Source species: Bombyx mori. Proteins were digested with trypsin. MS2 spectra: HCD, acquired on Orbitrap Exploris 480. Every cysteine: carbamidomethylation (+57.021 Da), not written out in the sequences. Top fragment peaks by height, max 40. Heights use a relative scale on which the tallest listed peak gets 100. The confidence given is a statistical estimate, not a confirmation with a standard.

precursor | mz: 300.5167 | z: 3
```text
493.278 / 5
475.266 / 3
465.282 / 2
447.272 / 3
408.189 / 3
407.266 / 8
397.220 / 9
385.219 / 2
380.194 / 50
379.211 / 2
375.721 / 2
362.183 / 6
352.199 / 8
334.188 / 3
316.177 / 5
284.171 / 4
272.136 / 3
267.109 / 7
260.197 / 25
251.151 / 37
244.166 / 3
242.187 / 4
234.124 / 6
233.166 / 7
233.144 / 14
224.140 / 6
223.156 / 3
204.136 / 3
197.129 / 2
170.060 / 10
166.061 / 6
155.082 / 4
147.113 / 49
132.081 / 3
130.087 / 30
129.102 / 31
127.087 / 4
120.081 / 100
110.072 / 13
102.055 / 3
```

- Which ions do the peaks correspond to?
  147.113 -> y1, 260.197 -> y2, 407.266 -> y3, 204.136 -> y3 2+, 251.151 -> b2, 380.194 -> b3, 493.278 -> b4, 129.102 -> y1-H2O, 130.087 -> y1-NH3, 242.187 -> y2-H2O, 385.219 -> y6-NH3 2+, 362.183 -> b3-H2O, 475.266 -> b4-H2O, 223.156 -> a2, 352.199 -> a3, 465.282 -> a4, 267.109 -> int(HE), 102.055 -> immonium E, 110.072 -> immonium H, 120.081 -> immonium F

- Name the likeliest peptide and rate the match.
  1. LHEIFLK (high, 99%)

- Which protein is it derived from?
  EF-hand domain-containing protein (A0A8R2ANR2), residues 30 to 36 (shared; other genes: 2).